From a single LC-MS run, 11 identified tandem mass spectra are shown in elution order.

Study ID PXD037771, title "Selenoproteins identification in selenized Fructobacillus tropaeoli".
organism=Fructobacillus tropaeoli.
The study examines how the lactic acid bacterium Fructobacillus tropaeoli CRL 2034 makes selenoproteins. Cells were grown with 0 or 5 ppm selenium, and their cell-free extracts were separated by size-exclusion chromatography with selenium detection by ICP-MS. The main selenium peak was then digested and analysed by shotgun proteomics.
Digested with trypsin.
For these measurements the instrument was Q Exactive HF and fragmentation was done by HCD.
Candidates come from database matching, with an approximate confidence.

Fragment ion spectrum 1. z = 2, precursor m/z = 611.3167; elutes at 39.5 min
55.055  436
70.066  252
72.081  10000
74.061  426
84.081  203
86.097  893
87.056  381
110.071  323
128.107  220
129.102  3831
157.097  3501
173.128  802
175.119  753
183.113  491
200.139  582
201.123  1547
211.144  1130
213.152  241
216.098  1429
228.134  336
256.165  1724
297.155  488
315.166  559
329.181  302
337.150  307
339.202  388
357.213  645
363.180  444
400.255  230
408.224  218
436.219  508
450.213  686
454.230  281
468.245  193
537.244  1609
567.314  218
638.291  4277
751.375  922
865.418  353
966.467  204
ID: GVVTNITSSGMR
Confidence: 0.99
Not ruled out: none in contention
Fragment annotation: 175.119 (y1) | 363.180 (y3) | 450.213 (y4) | 537.244 (y5) | 638.291 (y6) | 751.375 (y7) | 865.418 (y8) | 966.467 (y9) | 157.097 (b2) | 256.165 (b3) | 357.213 (b4) | 339.202 (b4-H2O) | 454.230 (b5-NH3) | 567.314 (b6-NH3) | 129.102 (a2) | 173.128 (VT-CO internal) | 183.113 (VT-H2O internal) | 200.139 (NI-CO internal) | 201.123 (VT internal) | 216.098 (TN internal) | 228.134 (NI internal) | 297.155 (VTN-H2O internal) | 315.166 (VTN internal) | 329.181 (TNI internal) | 72.081 (V immonium) | 74.061 (T immonium) | 86.097 (L/I immonium) | 87.056 (N immonium)

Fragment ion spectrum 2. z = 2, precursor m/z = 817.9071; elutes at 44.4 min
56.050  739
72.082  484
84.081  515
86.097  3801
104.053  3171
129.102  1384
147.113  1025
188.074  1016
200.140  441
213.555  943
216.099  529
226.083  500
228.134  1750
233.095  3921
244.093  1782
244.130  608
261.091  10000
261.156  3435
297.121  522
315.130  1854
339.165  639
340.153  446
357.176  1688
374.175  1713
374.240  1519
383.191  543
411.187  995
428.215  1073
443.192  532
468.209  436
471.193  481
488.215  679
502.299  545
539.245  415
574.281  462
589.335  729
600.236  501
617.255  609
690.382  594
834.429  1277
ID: MELNEALGSTSQINK
Confidence: 0.99
Not ruled out: none in contention
Fragment annotation: 147.113 (y1) | 261.156 (y2) | 374.240 (y3) | 502.299 (y4) | 589.335 (y5) | 690.382 (y6) | 834.429 (y8) | 261.091 (b2) | 374.175 (b3) | 488.215 (b4) | 617.255 (b5) | 129.102 (y1-H2O) | 244.130 (y2-NH3) | 471.193 (b4-NH3) | 600.236 (b5-NH3) | 233.095 (a2) | 200.140 (LN-CO internal) | 216.099 (SQ internal) | 226.083 (NE-H2O internal) | 228.134 (LN internal) | 244.093 (NE internal) | 297.121 (NEA-H2O internal) | 315.130 (NEA internal) | 339.165 (ELN-H2O internal) | 357.176 (ELN internal) | 428.215 (LNEA internal) | 84.081 (K-NH3 immonium) | 86.097 (L/I immonium) | 104.053 (M immonium)

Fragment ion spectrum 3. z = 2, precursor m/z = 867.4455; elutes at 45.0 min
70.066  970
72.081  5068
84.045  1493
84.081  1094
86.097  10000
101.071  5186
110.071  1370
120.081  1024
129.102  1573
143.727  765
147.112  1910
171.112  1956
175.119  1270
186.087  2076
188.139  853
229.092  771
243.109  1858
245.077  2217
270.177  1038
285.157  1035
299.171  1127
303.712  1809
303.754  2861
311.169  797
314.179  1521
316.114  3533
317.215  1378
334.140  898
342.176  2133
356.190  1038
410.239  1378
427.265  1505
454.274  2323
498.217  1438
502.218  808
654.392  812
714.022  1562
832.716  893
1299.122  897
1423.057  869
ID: IGQGVEFDYATVHAVK
Confidence: 0.90
Not ruled out: none in contention
Fragment annotation: 147.112 (y1) | 317.215 (y3) | 454.274 (y4) | 654.392 (y6) | 171.112 (b2) | 299.171 (b3) | 356.190 (b4) | 129.102 (y1-H2O) | 243.109 (GQG internal) | 285.157 (QGV internal) | 342.176 (GQGV internal) | 72.081 (V immonium) | 84.045 (E-H2O immonium) | 84.081 (K-NH3 immonium) | 86.097 (L/I immonium) | 101.071 (Q immonium) | 110.071 (H immonium) | 120.081 (F immonium)

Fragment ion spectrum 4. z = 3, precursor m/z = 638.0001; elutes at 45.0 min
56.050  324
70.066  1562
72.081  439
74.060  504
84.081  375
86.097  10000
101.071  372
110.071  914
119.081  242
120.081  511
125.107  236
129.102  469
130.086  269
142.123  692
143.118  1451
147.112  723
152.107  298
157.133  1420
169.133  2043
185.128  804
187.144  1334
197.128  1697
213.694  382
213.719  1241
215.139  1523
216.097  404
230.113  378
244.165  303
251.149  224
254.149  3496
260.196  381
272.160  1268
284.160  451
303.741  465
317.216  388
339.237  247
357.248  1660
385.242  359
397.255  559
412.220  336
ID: LTGIPVSQM[Oxidation]GASDIEHLK
Confidence: 0.90
Not ruled out: none in contention
Fragment annotation: 147.112 (y1) | 74.060 (y1^2) | 260.196 (y2) | 397.255 (y3) | 215.139 (b2) | 272.160 (b3) | 385.242 (b4) | 129.102 (y1-H2O) | 130.086 (y1-NH3) | 412.220 (y7-H2O^2) | 197.128 (b2-H2O) | 254.149 (b3-H2O) | 187.144 (a2) | 244.165 (a3) | 357.248 (a4) | 216.097 (SQ internal) | 251.149 (HL internal) | 284.160 (PVS internal) | 70.066 (P immonium) | 72.081 (V immonium) | 84.081 (K-NH3 immonium) | 86.097 (L/I immonium) | 101.071 (Q immonium) | 110.071 (H immonium)

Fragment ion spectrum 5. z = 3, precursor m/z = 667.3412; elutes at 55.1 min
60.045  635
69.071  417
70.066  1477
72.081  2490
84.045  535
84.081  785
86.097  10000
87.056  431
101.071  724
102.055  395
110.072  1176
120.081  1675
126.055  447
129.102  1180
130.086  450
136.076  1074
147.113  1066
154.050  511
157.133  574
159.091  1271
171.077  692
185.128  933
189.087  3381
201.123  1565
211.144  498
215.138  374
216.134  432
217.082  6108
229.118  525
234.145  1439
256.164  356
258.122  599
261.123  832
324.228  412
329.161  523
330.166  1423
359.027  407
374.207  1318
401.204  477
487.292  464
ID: SEIAAWLEAHGASVTGSVSK
Confidence: 0.90
Not ruled out: none in contention
Fragment annotation: 147.113 (y1) | 234.145 (y2) | 217.082 (b2) | 330.166 (b3) | 401.204 (b4) | 129.102 (y1-H2O) | 130.086 (y1-NH3) | 216.134 (y2-H2O) | 60.045 (a1) | 189.087 (a2) | 157.133 (IA-CO internal) | 185.128 (IA internal) | 201.123 (VT internal) | 256.164 (IAA internal) | 258.122 (AW internal) | 329.161 (AAW internal) | 72.081 (V immonium) | 84.045 (E-H2O immonium) | 84.081 (K-NH3 immonium) | 86.097 (L/I immonium) | 102.055 (E immonium) | 110.072 (H immonium) | 159.091 (W immonium)

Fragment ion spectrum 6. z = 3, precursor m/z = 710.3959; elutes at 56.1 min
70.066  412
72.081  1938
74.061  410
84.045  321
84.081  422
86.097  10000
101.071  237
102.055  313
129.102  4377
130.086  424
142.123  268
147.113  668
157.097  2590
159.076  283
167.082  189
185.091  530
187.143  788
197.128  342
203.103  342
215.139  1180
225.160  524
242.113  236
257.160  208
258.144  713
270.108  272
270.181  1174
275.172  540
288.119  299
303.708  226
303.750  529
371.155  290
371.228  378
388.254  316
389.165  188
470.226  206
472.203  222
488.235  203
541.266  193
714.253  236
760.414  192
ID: GVLTTGTEVEIVGLKDEIQK
Confidence: 0.90
Not ruled out: none in contention
Fragment annotation: 147.113 (y1) | 74.061 (y1^2) | 275.172 (y2) | 388.254 (y3) | 760.414 (y6) | 157.097 (b2) | 270.181 (b3) | 371.228 (b4) | 130.086 (y1-NH3) | 257.160 (y2-H2O) | 258.144 (y2-NH3) | 129.102 (a2) | 159.076 (TG internal) | 185.091 (TT-H2O internal) | 187.143 (LT-CO internal) | 197.128 (LT-H2O internal) | 203.103 (TT internal) | 215.139 (LT internal) | 270.108 (GTE-H2O internal) | 288.119 (GTE internal) | 389.165 (TGTE internal) | 72.081 (V immonium) | 84.045 (E-H2O immonium) | 84.081 (K-NH3 immonium) | 86.097 (L/I immonium) | 101.071 (Q immonium) | 102.055 (E immonium)

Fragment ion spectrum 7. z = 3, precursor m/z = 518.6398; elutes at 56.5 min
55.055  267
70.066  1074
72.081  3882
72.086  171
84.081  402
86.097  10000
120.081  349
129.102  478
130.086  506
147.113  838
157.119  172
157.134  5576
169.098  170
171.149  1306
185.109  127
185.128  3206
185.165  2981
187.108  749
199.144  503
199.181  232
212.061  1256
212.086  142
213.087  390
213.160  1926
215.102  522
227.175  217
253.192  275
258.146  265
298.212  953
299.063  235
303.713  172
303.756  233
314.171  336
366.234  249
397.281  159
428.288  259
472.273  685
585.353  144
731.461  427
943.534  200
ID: ALLVVDPDFRPALK
Confidence: 0.99
Not ruled out: none in contention
Fragment annotation: 147.113 (y1) | 428.288 (y4) | 731.461 (y6) | 366.234 (y6^2) | 943.534 (y8) | 472.273 (y8^2) | 185.128 (b2) | 298.212 (b3) | 397.281 (b4) | 129.102 (y1-H2O) | 130.086 (y1-NH3) | 157.134 (a2) | 169.098 (PA internal) | 171.149 (VV-CO internal) | 185.165 (LV-CO internal) | 187.108 (VD-CO internal) | 199.144 (VV internal) | 199.181 (LL-CO internal) | 213.087 (DP internal) | 213.160 (LV internal) | 215.102 (VD internal) | 227.175 (LL internal) | 314.171 (VVD internal) | 70.066 (P immonium) | 72.081 (V immonium) | 84.081 (K-NH3 immonium) | 86.097 (L/I immonium) | 120.081 (F immonium)

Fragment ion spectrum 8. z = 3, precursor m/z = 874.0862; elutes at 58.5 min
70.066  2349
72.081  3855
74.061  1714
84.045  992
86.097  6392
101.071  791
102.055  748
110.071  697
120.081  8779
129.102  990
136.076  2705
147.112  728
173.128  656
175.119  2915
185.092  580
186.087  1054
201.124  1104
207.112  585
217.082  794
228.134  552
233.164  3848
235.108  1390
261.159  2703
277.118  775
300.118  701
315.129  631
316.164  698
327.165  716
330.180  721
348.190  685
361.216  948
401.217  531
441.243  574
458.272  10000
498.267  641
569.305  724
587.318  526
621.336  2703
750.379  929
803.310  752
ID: FLSASVVATDTTTDFEGQEYPSVR
Confidence: 0.90
Not ruled out: none in contention
Fragment annotation: 175.119 (y1) | 361.216 (y3) | 458.272 (y4) | 621.336 (y5) | 750.379 (y6) | 261.159 (b2) | 348.190 (b3) | 441.243 (y4-NH3) | 330.180 (b3-H2O) | 401.217 (b4-H2O) | 587.318 (b6-H2O) | 233.164 (a2) | 173.128 (LS-CO internal) | 185.092 (PS internal) | 186.087 (GQ internal) | 201.124 (LS internal) | 217.082 (TD internal) | 277.118 (FE internal) | 315.129 (EGQ internal) | 70.066 (P immonium) | 72.081 (V immonium) | 74.061 (T immonium) | 84.045 (E-H2O immonium) | 86.097 (L/I immonium) | 101.071 (Q immonium) | 102.055 (E immonium) | 120.081 (F immonium) | 136.076 (Y immonium)

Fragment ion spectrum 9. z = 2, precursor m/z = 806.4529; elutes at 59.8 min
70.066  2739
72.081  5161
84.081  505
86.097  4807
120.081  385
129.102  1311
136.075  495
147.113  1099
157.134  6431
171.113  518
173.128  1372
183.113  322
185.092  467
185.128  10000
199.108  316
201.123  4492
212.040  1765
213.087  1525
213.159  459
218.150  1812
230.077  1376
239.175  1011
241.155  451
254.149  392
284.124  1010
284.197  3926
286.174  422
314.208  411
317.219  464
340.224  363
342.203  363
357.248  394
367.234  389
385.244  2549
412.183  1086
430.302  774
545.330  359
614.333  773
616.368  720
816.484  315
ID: AIVTPDAQSLADLVAK
Confidence: 0.99
Not ruled out: none in contention
Fragment annotation: 147.113 (y1) | 218.150 (y2) | 317.219 (y3) | 430.302 (y4) | 545.330 (y5) | 616.368 (y6) | 816.484 (y8) | 614.333 (y12^2) | 185.128 (b2) | 284.197 (b3) | 385.244 (b4) | 129.102 (y1-H2O) | 201.123 (y2-NH3) | 367.234 (b4-H2O) | 157.134 (a2) | 357.248 (a4) | 171.113 (VA internal) | 185.092 (PD-CO internal) | 199.108 (TP internal) | 213.087 (PD internal) | 213.159 (IV internal) | 284.124 (PDA internal) | 314.208 (IVT internal) | 412.183 (PDAQ internal) | 70.066 (P immonium) | 72.081 (V immonium) | 84.081 (K-NH3 immonium) | 86.097 (L/I immonium)

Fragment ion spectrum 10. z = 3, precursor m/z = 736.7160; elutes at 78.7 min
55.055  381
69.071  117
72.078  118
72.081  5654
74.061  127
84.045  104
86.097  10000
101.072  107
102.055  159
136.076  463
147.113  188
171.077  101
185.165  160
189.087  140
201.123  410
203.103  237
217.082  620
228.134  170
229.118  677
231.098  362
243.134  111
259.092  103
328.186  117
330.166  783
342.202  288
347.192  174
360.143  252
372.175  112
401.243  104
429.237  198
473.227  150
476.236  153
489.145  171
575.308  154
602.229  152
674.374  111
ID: TEELVSAYVDSIVQVVEAEK
Confidence: 0.90
Not ruled out: none in contention
Fragment annotation: 147.113 (y1) | 74.061 (y1^2) | 347.192 (y3) | 476.236 (y4) | 575.308 (y5) | 674.374 (y6) | 231.098 (b2) | 360.143 (b3) | 473.227 (b4) | 330.166 (y3-NH3) | 203.103 (a2) | 201.123 (SI internal) | 228.134 (VQ internal) | 229.118 (VE internal) | 243.134 (EL internal) | 259.092 (EE internal) | 328.186 (VVE internal) | 342.202 (ELV internal) | 372.175 (EEL internal) | 429.237 (ELVS internal) | 72.081 (V immonium) | 84.045 (E-H2O immonium) | 86.097 (L/I immonium) | 101.072 (Q immonium) | 102.055 (E immonium) | 136.076 (Y immonium)

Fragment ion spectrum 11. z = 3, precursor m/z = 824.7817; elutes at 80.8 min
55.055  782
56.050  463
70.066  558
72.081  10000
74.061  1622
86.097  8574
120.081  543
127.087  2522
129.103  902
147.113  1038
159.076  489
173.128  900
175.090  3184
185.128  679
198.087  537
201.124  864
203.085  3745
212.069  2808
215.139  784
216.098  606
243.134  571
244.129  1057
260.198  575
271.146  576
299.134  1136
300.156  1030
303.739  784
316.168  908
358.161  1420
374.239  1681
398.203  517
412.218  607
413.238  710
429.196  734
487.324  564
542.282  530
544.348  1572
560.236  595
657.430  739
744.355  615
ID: AMLEDIAILTGGTVVTDDLGLNLK
Confidence: 0.90
Not ruled out: none in contention
Fragment annotation: 147.113 (y1) | 74.061 (y1^2) | 260.198 (y2) | 374.239 (y3) | 487.324 (y4) | 544.348 (y5) | 657.430 (y6) | 203.085 (b2) | 316.168 (b3) | 560.236 (b5) | 744.355 (b7) | 129.103 (y1-H2O) | 175.090 (a2) | 159.076 (TG internal) | 173.128 (TV-CO internal) | 185.128 (IA internal) | 198.087 (TGG-H2O internal) | 201.124 (TV internal) | 215.139 (LT internal) | 216.098 (TGG internal) | 243.134 (LE internal) | 300.156 (DIA internal) | 358.161 (LED internal) | 413.238 (DIAI internal) | 429.196 (EDIA internal) | 72.081 (V immonium) | 86.097 (L/I immonium)